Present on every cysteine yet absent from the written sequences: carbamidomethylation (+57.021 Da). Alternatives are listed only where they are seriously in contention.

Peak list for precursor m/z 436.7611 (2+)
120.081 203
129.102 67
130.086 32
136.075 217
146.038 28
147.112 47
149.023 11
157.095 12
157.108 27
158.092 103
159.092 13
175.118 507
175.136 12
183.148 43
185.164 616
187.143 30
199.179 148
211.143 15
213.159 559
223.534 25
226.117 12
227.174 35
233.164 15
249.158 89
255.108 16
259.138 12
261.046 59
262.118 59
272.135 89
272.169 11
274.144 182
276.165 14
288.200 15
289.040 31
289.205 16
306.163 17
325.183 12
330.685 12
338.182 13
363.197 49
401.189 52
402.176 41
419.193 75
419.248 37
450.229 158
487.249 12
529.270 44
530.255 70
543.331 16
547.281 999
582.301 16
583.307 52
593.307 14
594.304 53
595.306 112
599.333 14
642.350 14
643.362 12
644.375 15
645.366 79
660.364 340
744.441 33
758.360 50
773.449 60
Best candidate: VLLPSSTR (99%)
Modified residues: none
Intensity explained: 69%
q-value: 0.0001
Species: Mus musculus
Identified fragments: [(175.118, "y1"), (276.165, "y2"), (363.197, "y3"), (450.229, "y4"), (547.281, "y5"), (274.144, "y5++"), (660.364, "y6"), (330.685, "y6++"), (773.449, "y7"), (213.159, "b2"), (157.108, "y1-H2O"), (158.092, "y1-NH3"), (259.138, "y2-NH3"), (529.270, "y5-H2O"), (530.255, "y5-NH3"), (642.350, "y6-H2O"), (185.164, "a2"), (183.148, "internal LP-CO"), (199.179, "internal LL-CO"), (211.143, "internal LP"), (227.174, "internal LL")]

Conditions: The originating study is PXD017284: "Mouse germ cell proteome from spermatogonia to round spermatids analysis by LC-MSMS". Sample species: Mus musculus. Proteins were proteolysed with trypsin. Spectra from Q Exactive HF, fragmentation method HCD.